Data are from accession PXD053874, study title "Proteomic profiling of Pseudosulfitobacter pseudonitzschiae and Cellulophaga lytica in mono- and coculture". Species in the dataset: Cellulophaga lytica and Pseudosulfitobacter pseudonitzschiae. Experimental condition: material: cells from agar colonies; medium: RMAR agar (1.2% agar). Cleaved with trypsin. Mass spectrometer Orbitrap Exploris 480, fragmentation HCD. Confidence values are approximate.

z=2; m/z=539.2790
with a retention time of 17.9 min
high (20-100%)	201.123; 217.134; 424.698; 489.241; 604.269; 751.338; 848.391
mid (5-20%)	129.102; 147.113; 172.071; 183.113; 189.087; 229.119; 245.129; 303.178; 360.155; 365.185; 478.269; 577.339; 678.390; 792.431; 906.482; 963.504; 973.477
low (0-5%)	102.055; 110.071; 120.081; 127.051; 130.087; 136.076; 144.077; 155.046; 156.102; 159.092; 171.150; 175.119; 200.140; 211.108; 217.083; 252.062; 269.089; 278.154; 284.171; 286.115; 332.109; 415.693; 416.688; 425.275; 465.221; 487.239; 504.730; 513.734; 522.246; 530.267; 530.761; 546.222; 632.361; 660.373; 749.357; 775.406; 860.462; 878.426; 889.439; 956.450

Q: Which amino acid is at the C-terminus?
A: K (lysine).

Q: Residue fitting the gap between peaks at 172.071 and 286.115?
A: It works out to 114.044, which fits asparagine (N) (residue mass 114.043).

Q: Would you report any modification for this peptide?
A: None.

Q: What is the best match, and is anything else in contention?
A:
  NGNNTVLSMK [0.90]

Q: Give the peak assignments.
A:
y1 147.113
y2 278.154
y3 365.185
y4 478.269
y5 577.339
y6 678.390
y7 792.431
y8 906.482
y9 963.504
b2 172.071
b3 286.115
y1-18 129.102
y1-17 130.087
y6-18 660.373
y7-17 775.406
y8-17 889.439
b2-17 155.046
b3-17 269.089
a2 144.077
prec-18^2 530.267
prec-17^2 530.761

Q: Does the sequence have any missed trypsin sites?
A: The peptide contains none.